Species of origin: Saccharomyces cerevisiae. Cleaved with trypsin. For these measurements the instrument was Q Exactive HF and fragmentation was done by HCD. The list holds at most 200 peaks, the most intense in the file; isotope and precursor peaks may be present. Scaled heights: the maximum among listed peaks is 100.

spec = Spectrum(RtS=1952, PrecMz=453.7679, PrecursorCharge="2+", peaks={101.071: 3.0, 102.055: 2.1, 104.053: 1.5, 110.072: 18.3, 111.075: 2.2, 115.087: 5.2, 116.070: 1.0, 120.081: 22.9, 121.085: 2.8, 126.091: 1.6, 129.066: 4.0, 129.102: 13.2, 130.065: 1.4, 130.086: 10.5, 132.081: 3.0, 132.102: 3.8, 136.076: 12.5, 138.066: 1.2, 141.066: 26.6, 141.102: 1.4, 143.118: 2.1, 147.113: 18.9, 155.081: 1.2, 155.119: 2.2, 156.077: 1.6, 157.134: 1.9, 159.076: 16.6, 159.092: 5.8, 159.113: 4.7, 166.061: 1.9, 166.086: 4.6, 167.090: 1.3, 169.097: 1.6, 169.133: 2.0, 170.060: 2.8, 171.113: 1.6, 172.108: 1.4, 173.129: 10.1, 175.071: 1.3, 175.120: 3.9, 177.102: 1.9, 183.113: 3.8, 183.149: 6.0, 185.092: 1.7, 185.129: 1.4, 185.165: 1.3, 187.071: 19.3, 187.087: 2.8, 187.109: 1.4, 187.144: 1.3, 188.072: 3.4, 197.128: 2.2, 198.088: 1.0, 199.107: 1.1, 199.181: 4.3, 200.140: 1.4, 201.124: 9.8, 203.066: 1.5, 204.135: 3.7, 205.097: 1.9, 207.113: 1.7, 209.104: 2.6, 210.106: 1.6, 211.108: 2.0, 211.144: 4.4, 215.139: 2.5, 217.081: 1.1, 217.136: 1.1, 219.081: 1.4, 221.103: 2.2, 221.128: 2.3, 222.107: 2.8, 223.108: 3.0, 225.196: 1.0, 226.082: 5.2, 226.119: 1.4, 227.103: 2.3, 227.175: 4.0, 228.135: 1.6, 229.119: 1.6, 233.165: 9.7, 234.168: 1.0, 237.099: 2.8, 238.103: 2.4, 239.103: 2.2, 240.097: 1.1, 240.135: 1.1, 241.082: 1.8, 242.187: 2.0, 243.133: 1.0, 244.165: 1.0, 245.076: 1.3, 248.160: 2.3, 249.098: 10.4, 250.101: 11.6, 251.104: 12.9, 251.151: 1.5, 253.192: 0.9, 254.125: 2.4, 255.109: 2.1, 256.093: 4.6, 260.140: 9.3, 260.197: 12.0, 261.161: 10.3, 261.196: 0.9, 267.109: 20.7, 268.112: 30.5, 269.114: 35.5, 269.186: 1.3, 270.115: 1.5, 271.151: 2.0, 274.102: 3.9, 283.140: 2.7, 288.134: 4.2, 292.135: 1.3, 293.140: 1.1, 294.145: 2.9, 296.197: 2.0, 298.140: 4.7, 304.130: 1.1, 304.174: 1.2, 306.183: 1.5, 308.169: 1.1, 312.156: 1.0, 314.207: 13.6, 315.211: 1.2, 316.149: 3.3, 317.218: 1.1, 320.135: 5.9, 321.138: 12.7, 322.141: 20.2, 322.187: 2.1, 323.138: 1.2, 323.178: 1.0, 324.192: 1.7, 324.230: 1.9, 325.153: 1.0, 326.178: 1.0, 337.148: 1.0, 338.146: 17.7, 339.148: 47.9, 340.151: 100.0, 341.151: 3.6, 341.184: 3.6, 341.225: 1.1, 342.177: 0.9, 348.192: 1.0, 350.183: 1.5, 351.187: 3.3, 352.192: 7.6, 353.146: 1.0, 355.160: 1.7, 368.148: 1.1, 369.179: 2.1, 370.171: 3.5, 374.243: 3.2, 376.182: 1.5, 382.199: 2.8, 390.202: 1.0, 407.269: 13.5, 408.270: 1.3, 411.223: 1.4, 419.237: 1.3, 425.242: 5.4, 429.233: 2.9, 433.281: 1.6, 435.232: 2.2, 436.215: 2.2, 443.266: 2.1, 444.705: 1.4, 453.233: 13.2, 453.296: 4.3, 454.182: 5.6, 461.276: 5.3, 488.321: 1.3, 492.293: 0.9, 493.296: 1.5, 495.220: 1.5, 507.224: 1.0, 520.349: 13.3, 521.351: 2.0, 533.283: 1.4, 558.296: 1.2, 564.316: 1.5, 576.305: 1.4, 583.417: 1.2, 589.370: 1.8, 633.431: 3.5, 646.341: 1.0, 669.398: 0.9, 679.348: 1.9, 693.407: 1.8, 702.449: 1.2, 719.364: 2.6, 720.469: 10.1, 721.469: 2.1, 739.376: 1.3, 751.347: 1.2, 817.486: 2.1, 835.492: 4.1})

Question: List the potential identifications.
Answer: ADSLIFIK
Confidence: 99%

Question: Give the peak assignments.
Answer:
- 120.081: imm F
- 121.085: imm F iso1
- 129.102: y1-H2O
- 130.086: y1-NH3
- 147.113: y1
- 159.076: a2
- 187.071: b2
- 242.187: y2-H2O
- 256.093: b3-H2O
- 260.197: y2
- 274.102: b3
- 317.218: y5 2+
- 369.179: b4-H2O
- 407.269: y3
- 408.270: y3 iso1
- 520.349: y4
- 521.351: y4 iso1
- 633.431: y5
- 702.449: y6-H2O
- 720.469: y6
- 721.469: y6 iso1
- 817.486: y7-H2O
- 835.492: y7

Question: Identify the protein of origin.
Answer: Importin subunit beta-1 (KAP95, Q06142), residues 206 to 213.